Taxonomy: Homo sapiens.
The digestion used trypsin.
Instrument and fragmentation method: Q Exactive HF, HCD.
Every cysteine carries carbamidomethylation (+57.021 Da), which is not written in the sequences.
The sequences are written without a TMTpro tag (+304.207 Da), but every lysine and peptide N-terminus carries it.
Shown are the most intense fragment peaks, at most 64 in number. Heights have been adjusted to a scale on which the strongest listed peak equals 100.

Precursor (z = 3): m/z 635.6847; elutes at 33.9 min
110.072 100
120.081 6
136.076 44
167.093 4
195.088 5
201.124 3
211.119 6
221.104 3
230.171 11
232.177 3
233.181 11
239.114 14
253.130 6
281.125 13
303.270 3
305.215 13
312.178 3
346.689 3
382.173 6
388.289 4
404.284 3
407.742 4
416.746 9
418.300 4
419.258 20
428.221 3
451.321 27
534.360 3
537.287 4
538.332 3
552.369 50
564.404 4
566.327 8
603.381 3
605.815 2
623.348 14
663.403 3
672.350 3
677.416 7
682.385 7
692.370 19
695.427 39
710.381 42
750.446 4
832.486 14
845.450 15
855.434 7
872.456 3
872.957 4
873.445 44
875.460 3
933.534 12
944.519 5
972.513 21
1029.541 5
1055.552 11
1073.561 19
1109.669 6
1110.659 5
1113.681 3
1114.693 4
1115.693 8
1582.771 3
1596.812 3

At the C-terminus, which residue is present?
Lysine [K].

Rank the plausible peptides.
1. NFGSYVTHE(+14.02)TK [probable]

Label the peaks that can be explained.
110.072 immonium H, 120.081 immonium F, 136.076 immonium Y, 201.124 internal VT, 211.119 internal TH-CO, 221.104 internal TH-H2O, 239.114 internal TH, 253.130 internal HE(+14.02)-CO, 281.125 internal HE(+14.02), 305.215 tag ion, 382.173 internal THE(+14.02), 407.742 y4-H2O²⁺, 416.746 y4²⁺, 419.258 b1, 451.321 y1, 534.360 y2-H2O, 538.332 a2, 552.369 y2, 566.327 b2, 605.815 b8²⁺, 623.348 b3, 677.416 y3-H2O, 682.385 a4, 692.370 b4-H2O, 695.427 y3, 710.381 b4, 832.486 y4, 845.450 a5, 855.434 b5-H2O, 873.445 b5, 933.534 y5, 944.519 a6, 972.513 b6, 1055.552 b7-H2O, 1073.561 b7

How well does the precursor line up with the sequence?
The mass error is +1.8 ppm, as the calculated m/z is 635.6836.

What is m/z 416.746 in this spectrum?
m/z 416.746: y4²⁺, the last 4 residues (HETK), charge 2+.

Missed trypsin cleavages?
None were missed.

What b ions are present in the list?
b1, b2, b3, b4, b5, b6, b7 and b8.